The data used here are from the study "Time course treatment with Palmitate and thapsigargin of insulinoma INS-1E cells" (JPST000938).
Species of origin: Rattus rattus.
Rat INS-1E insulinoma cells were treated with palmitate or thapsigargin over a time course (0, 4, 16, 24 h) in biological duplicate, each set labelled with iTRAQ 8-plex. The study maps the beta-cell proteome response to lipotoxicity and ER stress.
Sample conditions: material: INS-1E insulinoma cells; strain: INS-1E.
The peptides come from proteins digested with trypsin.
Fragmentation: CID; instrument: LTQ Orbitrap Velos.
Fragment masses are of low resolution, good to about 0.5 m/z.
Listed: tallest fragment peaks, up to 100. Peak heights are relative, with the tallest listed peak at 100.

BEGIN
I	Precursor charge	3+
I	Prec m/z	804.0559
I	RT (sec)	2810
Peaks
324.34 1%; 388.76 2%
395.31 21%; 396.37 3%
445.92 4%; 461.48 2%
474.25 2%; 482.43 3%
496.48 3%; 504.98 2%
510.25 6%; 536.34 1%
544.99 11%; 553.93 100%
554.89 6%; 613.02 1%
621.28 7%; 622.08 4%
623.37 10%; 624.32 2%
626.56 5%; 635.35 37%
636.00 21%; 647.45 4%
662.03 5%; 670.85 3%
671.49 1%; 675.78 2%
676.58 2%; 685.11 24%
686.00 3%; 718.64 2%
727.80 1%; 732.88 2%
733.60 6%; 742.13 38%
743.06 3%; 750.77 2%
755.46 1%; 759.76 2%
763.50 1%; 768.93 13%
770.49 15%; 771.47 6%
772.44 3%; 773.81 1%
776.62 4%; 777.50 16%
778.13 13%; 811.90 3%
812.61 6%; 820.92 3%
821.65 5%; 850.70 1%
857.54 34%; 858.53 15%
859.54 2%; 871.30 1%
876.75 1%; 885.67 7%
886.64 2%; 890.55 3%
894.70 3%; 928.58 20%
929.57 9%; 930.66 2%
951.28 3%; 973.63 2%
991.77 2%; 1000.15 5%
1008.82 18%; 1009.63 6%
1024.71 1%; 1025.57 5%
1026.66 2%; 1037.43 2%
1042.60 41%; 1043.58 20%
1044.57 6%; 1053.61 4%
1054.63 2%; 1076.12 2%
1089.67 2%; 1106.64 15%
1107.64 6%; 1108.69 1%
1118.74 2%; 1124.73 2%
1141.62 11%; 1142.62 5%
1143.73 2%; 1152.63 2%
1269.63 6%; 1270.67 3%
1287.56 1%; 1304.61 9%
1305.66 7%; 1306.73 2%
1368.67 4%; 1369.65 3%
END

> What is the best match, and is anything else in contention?
1. [iTRAQ8plex]-RGEENTDYVNASFIDGYR - firm

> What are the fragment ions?
- 395.31: y3
- 396.37: y3 isotope
- 445.92: b5 2+
- 510.25: y4
- 544.99: b7-H2O 2+
- 553.93: b7 2+
- 623.37: y5
- 624.32: y5 isotope
- 635.35: b8 2+
- 647.45: b3
- 685.11: b9 2+
- 742.13: b10 2+
- 770.49: y6
- 771.47: y6 isotope
- 776.62: b4
- 777.50: b11 2+
- 857.54: y7
- 858.53: y7 isotope
- 890.55: b5
- 894.70: b13 2+
- 928.58: y8
- 929.57: y8 isotope
- 951.28: b14 2+
- 1008.82: b15 2+
- 1025.57: y9-NH3
- 1026.66: y9-NH3 isotope
- 1042.60: y9
- 1043.58: y9 isotope
- 1106.64: b7
- 1107.64: b7 isotope
- 1141.62: y10
- 1142.62: y10 isotope
- 1269.63: b8
- 1270.67: b8 isotope
- 1304.61: y11
- 1305.66: y11 isotope
- 1368.67: b9
- 1369.65: b9 isotope

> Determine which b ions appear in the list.
b3, b4, b5, b7, b8, b9, b10, b11, b13, b14 and b15.

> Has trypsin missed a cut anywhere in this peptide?
1 found, after R1.